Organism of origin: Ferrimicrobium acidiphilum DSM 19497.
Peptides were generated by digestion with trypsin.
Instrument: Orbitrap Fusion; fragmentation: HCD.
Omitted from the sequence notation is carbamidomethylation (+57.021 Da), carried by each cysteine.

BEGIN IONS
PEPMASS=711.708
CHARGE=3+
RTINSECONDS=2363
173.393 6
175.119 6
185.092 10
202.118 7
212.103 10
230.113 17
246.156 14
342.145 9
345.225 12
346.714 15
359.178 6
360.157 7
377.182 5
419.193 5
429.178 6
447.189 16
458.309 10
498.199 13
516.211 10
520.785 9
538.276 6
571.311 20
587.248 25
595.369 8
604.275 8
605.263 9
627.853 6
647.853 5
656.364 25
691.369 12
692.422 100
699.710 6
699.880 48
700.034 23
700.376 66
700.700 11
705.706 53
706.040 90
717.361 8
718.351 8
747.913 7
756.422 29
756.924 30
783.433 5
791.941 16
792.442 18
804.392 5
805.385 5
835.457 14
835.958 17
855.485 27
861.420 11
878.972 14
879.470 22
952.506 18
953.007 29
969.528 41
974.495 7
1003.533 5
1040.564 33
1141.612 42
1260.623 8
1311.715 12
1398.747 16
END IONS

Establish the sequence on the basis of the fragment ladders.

The neutral mass of the precursor (m/z 711.708, 3+) is 2132.102 Da.

The y series is read from the C-terminus and starts from water plus a proton (19.018):
y1 175.119: +156.101 = R
y2 246.156: +71.037 = A
y3 345.225: +99.069 = V
y4 458.309: +113.084 = L/I
y5 595.369: +137.060 = H
y6 692.422: +97.053 = P
y7 855.485: +163.063 = Y
y8 969.528: +114.043 = N
y9 1040.564: +71.036 = A
y10 1141.612: +101.048 = T
y12 1311.715: +170.103 = a gap consistent with A + V, or G + L/I
y13 1398.747: +87.032 = S
Gap from the last y ion to MH+: 734.36 = an unread stretch

b ladder (N-terminus first), start = proton (1.007):
b2 230.113: +229.106 = a gap consistent with Q + T
b3 377.182: +147.069 = F

Joining the ladders at b 377.182 and y 1398.747: 358.19 = an unread stretch

The steps fix [229.106 Da]F[358.19 Da]S[170.103 Da]TANYPHLVAR, where a mass stands for residues that they leave open. L = Leu or Ile.

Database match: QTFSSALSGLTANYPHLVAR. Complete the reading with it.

229.106: QT, 229.106 by calculation
358.19: SSAL, 358.185 by calculation
170.103: GL, 170.106 by calculation
Calculated mass 2132.101 Da; observed 2132.102 Da.

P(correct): 0.99
Annotation:
y1	175.119
a2	202.118
b2-H2O	212.103
b2	230.113
y2	246.156
y3	345.225
y6++	346.714
b3-NH3	360.157
b3	377.182
b4-NH3	447.189
y4	458.309
y9++	520.785
y10++	571.311
y5	595.369
b6-H2O	604.275
b6-NH3	605.263
y11++	627.853
y12-NH3++	647.853
y12++	656.364
y13-NH3++	691.369
y6	692.422
y13++	699.880
y13++ 13C	700.376
p-H2O+++	705.706
p-NH3+++	706.040
b7-H2O	717.361
y14-NH3++	747.913
y14++	756.422
y14++ 13C	756.924
y15-NH3++	783.433
y15++	791.941
y15++ 13C	792.442
b8-H2O	804.392
y16++	835.457
y16++ 13C	835.958
y7	855.485
b9-H2O	861.420
y17++	878.972
y17++ 13C	879.470
y18++	952.506
y18++ 13C	953.007
y8	969.528
b10-H2O	974.495
y9	1040.564
y10	1141.612
b13-H2O	1260.623
y12	1311.715
y13	1398.747